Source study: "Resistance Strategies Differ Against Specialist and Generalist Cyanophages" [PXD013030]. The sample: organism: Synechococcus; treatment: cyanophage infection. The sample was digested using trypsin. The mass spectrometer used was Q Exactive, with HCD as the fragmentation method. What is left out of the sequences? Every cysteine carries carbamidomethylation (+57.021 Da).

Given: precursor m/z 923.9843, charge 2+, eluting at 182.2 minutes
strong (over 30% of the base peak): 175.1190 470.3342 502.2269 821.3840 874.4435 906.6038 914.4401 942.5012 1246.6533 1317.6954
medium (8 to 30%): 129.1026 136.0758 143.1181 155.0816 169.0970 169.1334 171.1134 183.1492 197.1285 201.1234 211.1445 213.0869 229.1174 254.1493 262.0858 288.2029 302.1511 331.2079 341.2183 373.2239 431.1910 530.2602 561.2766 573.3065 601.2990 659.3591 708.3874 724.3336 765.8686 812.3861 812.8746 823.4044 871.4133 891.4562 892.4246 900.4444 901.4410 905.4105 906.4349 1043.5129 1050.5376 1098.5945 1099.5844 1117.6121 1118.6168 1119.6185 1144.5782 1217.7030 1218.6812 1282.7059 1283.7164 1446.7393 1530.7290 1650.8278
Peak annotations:
  136.08 imm. Y
  169.13 a2
  175.12 y1
  197.13 b2
  254.15 b3
  302.15 PGF internal
  431.19 PGFE internal
  502.23 PGFEA internal
  530.26 b5
  561.28 y5
  573.31 a6
  601.30 b6
  659.36 y12²⁺
  724.33 y6
  823.40 y7
  874.44 y16²⁺
  1050.54 y9
  1246.65 y11
  1317.70 y12
  1446.74 y13
  1650.83 y15
Match: VPGFEAPVNLVYSQGNR, probability 0.99
PTMs: none; Molecular formula: C83H127N23O25; Calculated mass: 1845.9373 Da; Share of listed intensity explained: 41%; Backbone bonds with an ion: 11 of 16; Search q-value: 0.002; Stretches of unproven order: P7-V8, N9-L10, S13-N16